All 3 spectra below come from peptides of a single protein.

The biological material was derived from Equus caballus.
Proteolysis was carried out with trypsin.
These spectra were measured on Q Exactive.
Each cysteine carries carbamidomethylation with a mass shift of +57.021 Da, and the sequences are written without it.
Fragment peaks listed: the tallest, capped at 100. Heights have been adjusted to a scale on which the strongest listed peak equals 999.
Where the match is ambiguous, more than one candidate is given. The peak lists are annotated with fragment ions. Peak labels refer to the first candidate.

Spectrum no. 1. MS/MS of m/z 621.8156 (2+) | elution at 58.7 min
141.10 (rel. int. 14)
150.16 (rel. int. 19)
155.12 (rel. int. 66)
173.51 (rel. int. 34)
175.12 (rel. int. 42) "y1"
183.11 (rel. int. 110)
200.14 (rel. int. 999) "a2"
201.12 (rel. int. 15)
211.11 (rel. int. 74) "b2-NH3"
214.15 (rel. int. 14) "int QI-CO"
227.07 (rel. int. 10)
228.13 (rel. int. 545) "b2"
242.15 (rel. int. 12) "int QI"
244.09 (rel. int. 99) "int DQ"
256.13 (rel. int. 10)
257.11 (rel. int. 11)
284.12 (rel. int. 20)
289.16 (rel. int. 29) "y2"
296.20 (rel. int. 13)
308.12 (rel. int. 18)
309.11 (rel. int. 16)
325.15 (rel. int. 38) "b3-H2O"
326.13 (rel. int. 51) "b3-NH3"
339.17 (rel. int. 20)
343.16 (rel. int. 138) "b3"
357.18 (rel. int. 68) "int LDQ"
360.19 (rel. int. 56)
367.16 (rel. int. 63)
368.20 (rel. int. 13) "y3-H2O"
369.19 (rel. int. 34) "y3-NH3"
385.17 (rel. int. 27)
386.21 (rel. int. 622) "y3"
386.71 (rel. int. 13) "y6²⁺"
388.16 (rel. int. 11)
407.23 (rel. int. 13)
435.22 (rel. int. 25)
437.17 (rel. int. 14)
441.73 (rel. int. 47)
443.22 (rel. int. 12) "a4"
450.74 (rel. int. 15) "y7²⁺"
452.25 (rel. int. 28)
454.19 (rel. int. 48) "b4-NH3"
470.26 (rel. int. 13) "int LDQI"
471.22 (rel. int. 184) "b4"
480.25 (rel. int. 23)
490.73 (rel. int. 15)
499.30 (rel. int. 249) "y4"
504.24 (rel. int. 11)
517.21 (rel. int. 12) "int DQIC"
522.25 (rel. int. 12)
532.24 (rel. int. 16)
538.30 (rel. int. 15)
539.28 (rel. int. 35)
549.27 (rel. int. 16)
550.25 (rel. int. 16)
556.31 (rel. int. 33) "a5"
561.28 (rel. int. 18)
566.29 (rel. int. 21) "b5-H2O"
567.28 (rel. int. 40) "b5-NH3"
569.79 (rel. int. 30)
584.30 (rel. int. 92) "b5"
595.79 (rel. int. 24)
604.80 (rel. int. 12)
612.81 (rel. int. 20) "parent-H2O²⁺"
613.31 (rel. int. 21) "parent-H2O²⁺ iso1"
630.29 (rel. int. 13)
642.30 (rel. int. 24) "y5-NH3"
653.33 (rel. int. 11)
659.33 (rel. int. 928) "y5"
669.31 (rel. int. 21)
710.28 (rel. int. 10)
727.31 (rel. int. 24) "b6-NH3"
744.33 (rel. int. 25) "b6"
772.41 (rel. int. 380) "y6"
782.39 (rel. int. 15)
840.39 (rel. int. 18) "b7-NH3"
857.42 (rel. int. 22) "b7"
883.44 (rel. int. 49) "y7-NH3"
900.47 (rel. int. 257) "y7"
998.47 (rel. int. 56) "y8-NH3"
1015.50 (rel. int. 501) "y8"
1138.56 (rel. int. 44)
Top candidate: NLDQICLPNR
ID confidence: 0.99

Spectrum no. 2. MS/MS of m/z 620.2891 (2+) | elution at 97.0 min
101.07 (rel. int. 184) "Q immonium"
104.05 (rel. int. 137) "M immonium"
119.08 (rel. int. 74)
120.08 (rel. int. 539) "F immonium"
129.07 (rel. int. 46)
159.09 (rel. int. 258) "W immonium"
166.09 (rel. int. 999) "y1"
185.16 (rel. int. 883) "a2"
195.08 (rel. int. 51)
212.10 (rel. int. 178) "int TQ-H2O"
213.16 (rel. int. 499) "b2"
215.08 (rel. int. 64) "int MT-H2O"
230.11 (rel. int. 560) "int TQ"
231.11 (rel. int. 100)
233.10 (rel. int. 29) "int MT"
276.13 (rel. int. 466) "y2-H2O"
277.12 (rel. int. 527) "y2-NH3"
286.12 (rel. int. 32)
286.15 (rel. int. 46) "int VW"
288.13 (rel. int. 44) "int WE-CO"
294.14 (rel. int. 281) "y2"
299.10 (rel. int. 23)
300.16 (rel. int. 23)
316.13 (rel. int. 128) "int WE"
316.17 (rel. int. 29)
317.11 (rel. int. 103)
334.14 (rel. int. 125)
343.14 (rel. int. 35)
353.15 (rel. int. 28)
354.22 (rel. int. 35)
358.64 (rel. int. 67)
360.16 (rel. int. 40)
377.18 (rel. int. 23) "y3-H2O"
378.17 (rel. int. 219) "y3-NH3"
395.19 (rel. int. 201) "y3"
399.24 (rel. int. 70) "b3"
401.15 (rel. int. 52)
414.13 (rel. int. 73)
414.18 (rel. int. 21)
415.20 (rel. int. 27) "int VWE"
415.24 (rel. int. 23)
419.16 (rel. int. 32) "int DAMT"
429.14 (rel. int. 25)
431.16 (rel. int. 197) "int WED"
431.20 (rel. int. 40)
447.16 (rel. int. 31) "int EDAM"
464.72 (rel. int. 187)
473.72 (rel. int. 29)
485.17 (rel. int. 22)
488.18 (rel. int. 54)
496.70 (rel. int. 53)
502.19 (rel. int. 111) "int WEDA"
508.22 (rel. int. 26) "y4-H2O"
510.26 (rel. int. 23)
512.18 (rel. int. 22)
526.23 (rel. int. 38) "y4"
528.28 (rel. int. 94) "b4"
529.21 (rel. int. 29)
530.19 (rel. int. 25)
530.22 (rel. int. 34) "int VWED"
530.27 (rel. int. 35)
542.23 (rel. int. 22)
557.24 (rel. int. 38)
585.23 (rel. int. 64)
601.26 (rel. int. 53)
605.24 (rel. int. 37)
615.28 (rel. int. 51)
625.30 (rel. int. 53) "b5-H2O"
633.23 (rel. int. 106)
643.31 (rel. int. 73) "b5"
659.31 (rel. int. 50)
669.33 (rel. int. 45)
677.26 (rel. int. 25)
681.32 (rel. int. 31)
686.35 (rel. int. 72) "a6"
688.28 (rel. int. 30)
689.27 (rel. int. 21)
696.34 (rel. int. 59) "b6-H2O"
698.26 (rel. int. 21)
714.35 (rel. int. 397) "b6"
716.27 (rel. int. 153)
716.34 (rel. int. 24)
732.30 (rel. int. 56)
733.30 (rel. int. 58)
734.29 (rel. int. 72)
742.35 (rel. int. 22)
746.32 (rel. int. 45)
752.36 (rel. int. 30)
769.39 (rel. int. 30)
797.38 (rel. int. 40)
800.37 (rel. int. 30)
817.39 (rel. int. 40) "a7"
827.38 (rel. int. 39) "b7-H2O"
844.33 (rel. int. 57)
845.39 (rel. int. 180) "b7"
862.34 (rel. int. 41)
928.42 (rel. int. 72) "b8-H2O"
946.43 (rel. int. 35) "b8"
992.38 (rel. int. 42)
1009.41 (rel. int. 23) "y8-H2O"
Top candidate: LVWEDAMTQF
ID confidence: 0.99

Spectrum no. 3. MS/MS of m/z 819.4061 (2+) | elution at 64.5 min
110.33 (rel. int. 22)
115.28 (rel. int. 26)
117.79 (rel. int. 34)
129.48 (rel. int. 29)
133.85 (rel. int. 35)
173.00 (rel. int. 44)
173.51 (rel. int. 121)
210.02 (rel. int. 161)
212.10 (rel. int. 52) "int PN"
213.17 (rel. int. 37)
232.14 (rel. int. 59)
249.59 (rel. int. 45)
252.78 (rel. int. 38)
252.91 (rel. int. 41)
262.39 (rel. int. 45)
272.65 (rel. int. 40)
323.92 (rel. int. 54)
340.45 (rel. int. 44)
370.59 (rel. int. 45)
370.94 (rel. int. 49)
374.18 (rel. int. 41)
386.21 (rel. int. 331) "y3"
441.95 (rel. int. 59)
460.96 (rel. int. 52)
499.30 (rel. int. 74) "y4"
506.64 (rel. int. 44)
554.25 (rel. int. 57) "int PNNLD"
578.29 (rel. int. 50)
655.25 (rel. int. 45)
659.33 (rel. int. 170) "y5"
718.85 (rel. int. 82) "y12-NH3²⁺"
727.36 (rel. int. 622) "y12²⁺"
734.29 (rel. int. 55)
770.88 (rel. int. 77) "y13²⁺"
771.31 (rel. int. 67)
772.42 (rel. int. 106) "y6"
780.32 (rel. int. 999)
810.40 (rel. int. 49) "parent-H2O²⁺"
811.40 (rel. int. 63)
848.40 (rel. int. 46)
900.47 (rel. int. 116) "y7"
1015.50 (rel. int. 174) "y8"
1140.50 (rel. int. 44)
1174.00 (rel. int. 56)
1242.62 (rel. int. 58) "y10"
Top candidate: PSPNNLDQICLPNR
ID confidence: 0.99

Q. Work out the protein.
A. Extracellular matrix protein 1 (ECM1, F6QYS3).

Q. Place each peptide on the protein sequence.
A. PSPNNLDQICLPNR (194-207), NLDQICLPNR (198-207), LVWEDAMTQF (257-266).

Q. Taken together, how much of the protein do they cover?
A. Covered: 24 of 562 residues = 4%.